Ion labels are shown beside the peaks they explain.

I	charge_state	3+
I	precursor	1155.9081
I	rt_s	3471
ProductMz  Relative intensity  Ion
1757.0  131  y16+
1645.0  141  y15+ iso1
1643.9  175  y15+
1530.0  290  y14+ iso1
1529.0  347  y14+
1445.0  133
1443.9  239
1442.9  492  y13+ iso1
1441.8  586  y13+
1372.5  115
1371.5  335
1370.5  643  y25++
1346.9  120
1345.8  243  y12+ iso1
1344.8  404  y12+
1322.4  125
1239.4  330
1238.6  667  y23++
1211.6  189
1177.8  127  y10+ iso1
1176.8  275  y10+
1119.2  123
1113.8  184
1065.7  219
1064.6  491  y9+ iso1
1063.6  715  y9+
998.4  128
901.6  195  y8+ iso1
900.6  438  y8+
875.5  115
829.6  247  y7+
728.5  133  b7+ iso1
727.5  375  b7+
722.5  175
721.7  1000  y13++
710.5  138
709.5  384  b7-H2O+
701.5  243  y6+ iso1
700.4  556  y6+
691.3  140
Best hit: EVAEGKLPS(+79.97)PPGPQELLDSPPALYAEPLDSLR - good, 85%
Modifications: phosphorylation on S9; Formula: C152H242N37O53P; Monoisotopic mass: 3464.7116 Da; Mass error: -2.6 ppm; Source protein: Docking protein 1 (DOK1, Q99704); Residues: 273-304; Species: Homo sapiens; Precursor neutral mass: 3464.702 Da; Specificity: one end was not made by the enzyme; Order not fixed by the main ion series: E1-L7, P8-S9, P10-L16, P21-A22, P27-R32

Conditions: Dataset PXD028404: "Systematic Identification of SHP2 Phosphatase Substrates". Derived from Homo sapiens. Recorded for this sample: strain: HEK293 SHP2 knockout; material: cells; genotype: SHP2 C459S/D425A substrate-trapping mutant; treatment: EGF. Cleaved with trypsin. Acquisition: CID on LTQ Orbitrap Velos. Expect fragment mass errors of up to 0.5 m/z.